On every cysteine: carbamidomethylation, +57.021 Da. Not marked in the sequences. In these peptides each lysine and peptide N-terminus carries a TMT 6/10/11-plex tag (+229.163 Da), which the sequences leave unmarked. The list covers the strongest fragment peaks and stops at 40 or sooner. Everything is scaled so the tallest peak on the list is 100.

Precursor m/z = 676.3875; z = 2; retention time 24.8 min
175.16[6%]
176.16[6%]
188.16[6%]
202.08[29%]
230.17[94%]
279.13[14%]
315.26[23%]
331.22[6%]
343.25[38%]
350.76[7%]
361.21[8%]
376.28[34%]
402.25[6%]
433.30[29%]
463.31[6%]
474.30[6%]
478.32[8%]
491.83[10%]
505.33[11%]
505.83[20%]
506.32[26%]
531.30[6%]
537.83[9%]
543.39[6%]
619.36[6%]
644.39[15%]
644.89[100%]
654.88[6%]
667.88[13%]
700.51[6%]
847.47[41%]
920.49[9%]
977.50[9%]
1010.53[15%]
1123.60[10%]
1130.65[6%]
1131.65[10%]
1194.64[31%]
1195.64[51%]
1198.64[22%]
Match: TAMSLGADK
Probability correct: 0.90
PTMs: only the fixed ones; Molecular formula: C52[13C]8H104N12[15N]2O18S; Monoisotopic mass: 1350.7583 Da; Error: +1.6 ppm; Matched intensity: 21%; Bonds covered: 4 of 8; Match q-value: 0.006; Neutral mass: 1350.760 Da
Ions assigned: 376.28 (y1 +K) | 619.36 (y4 +GAD) | 331.22 (b1 +T) | 402.25 (b2 +A) | 667.88 (p-NH3(2+)) | 230.17 (intact tag)

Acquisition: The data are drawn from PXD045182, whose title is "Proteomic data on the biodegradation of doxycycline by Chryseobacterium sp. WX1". Species: Chryseobacterium sp. P567. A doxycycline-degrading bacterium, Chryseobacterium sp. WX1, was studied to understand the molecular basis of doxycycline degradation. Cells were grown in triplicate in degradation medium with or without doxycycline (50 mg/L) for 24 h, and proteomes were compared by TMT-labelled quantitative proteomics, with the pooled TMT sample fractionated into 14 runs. Recorded for this sample: strain: WX1; material: cells; time: 24 h; medium: doxycycline degradation medium. The digestion used trypsin. Mass spectrometer Orbitrap Exploris 480, fragmentation HCD.